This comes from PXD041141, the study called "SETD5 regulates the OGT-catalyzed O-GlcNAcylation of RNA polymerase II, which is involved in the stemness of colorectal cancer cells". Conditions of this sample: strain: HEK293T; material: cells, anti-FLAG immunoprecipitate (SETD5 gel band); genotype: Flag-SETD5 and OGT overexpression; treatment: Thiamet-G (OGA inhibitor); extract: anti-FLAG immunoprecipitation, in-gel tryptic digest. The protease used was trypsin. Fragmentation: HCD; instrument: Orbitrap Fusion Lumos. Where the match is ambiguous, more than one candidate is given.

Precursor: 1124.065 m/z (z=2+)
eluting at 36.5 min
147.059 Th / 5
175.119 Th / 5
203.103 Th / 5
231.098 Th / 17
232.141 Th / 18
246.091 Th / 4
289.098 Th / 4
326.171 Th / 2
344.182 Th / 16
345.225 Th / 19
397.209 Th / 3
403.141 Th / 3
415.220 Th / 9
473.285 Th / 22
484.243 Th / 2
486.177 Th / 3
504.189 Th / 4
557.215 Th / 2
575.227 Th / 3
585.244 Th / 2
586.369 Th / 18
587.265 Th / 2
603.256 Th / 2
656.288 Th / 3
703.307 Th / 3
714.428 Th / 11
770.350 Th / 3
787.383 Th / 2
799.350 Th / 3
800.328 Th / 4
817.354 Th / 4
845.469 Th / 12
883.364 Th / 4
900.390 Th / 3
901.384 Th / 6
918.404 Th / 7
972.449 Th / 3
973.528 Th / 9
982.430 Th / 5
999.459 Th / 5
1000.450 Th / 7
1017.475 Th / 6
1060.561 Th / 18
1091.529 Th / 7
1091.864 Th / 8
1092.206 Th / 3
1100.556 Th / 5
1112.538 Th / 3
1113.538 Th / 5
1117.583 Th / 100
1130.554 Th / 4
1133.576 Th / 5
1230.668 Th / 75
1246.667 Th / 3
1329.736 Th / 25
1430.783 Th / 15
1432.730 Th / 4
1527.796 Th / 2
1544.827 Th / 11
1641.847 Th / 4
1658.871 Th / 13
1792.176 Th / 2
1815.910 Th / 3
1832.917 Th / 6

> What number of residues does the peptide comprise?
20 amino acid residues.

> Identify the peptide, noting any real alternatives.
TELAC[Propionamide]NNTVIGSQMQLQLGR - 90%

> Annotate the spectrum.
1117.583 -> y10; 1230.668 -> y11; 1329.736 -> y12; 473.285 -> y4; 345.225 -> y3; 1060.561 -> y9; 232.141 -> y2; 586.369 -> y5; 231.098 -> b2; 344.182 -> b3; 1430.783 -> y13; 1658.871 -> y15; 845.469 -> y7; 714.428 -> y6; 1544.827 -> y14; 973.528 -> y8; 415.220 -> b4; 1000.450 -> b9-17; 918.404 -> b8; 1832.917 -> y16; 1017.475 -> b9; 1113.538 -> b10-17; 1100.556 -> y10-17; 999.459 -> b9-18; 175.119 -> y1; 203.103 -> a2; 817.354 -> b7; 800.328 -> b7-17; 504.189 -> int(C[Propionamide]NNT); 246.091 -> int(AC[Propionamide]); 289.098 -> int(C[Propionamide]N); 1130.554 -> b10; 1641.847 -> y15-17; 900.390 -> b8-18; 403.141 -> int(C[Propionamide]NN); 397.209 -> b4-18; 1112.538 -> b10-18; 799.350 -> b7-18; 703.307 -> b6; 326.171 -> b3-18; 1527.796 -> y14-17

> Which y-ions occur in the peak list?
y1, y2, y3, y4, y5, y6, y7, y8, y9, y10, y11, y12, y13, y14, y15 and y16.

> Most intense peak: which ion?
For m/z 1117.583, the assignment is y10: the last 10 residues (GSQMQLQLGR), charge 1+.

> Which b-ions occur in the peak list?
b2, b3, b4, b6, b7, b8, b9 and b10.